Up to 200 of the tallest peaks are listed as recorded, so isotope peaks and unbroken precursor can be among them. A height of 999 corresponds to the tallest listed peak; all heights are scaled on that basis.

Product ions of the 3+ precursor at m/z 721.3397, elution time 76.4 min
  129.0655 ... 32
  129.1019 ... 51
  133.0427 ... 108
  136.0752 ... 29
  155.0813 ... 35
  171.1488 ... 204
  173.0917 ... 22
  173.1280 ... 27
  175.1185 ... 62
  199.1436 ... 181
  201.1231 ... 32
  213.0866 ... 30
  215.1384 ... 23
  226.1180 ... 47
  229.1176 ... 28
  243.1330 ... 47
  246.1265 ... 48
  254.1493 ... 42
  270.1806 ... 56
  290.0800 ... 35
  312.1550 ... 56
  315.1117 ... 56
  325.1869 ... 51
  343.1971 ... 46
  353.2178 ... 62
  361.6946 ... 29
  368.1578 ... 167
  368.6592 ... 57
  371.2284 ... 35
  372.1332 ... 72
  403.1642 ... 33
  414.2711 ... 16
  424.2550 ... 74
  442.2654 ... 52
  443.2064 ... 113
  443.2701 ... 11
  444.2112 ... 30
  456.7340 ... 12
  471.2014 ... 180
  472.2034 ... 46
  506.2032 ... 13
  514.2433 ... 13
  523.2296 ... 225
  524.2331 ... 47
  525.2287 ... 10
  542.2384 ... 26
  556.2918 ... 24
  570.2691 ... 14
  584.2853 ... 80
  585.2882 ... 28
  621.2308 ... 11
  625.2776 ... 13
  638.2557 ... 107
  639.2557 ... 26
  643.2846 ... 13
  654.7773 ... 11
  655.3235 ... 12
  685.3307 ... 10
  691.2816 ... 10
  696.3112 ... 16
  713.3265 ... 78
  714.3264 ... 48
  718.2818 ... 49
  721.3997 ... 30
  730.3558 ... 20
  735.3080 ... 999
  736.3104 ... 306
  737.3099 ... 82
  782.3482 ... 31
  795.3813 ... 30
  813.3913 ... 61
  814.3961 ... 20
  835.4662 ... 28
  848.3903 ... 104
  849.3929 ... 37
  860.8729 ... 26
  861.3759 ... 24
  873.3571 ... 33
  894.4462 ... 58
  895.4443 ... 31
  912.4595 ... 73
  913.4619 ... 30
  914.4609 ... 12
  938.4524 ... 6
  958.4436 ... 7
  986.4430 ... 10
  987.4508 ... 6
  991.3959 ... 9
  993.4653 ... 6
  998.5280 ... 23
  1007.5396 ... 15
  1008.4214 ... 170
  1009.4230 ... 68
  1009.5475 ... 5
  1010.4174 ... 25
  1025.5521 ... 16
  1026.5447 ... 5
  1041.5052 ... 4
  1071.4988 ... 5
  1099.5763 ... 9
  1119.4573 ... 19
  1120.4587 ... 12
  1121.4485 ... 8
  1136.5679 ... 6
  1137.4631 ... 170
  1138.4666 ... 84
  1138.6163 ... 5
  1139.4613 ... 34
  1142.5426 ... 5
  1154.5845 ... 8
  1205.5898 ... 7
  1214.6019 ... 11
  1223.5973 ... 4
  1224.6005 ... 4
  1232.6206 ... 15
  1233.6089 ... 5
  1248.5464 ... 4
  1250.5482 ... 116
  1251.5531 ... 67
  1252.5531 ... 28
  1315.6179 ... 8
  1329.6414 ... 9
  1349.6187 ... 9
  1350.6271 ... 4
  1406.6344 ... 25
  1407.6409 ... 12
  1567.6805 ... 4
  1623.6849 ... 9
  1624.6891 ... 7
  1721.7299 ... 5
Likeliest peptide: VVATAPGC(cam)GVIEC(cam)IPDC(cam)TSR (99%)
Modified residues: carbamidomethylation on C8, carbamidomethylation on C13 and carbamidomethylation on C17
Calculated monoisotopic mass: 2160.9966 Da
Mass error: +0.3 ppm
Intensity explained: 81%
Bonds covered: 15 of 19
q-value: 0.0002
Stretches of unproven order: G7-C8, C17-S19
Peak assignments:
imm C(cam) 133.0427
int(PG) 155.0813
a2 171.1488
int(AT) 173.0917
y1 175.1185
b2 199.1436
int(PD) 213.0866
int(IE-CO) 215.1384
int(APG) 226.1180
int(IE) 243.1330
b3 270.1806
int(EC(cam)) 290.0800
int(PGC(cam)) 315.1117
int(VATA) 343.1971
b4-H2O 353.2178
y6++ 368.1578
y6++ M+1 368.6592
b4 371.2284
int(PGC(cam)G) 372.1332
int(IEC(cam)) 403.1642
a5 414.2711
b5-H2O 424.2550
b5 442.2654
b5 M+1 443.2701
int(PGC(cam)GV) 471.2014
int(PGC(cam)GV) M+1 472.2034
y4-NH3 506.2032
y4 523.2296
y4 M+1 524.2331
int(PGC(cam)GVI) 584.2853
int(PGC(cam)GVI) M+1 585.2882
y5-NH3 621.2308
y5 638.2557
y5 M+1 639.2557
y6-NH3 718.2818
y6 735.3080
y6 M+1 736.3104
y6 M+2 737.3099
b9-H2O 795.3813
b9 813.3913
b9 M+1 814.3961
y7 848.3903
y7 M+1 849.3929
y15++ 860.8729
y15++ M+1 861.3759
b10-H2O 894.4462
b10-H2O M+1 895.4443
b10 912.4595
b10 M+1 913.4619
b10 M+2 914.4609
y8-NH3 991.3959
b11-H2O 1007.5396
y8 1008.4214
y8 M+1 1009.4230
y8 M+2 1010.4174
b11 1025.5521
y9-H2O 1119.4573
y9-H2O M+1 1120.4587
b12-H2O 1136.5679
y9 1137.4631
y9 M+1 1138.4666
y9 M+2 1139.4613
b12 1154.5845
y10 1250.5482
y10 M+1 1251.5531
y10 M+2 1252.5531
y11 1349.6187
y11 M+1 1350.6271
y12 1406.6344
y12 M+1 1407.6409
y14 1623.6849
y14 M+1 1624.6891

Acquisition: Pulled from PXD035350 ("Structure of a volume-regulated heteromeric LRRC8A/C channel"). Species in the dataset: Homo sapiens and Mus musculus. Protein digestion was performed with trypsin. Recorded on Orbitrap Exploris 480.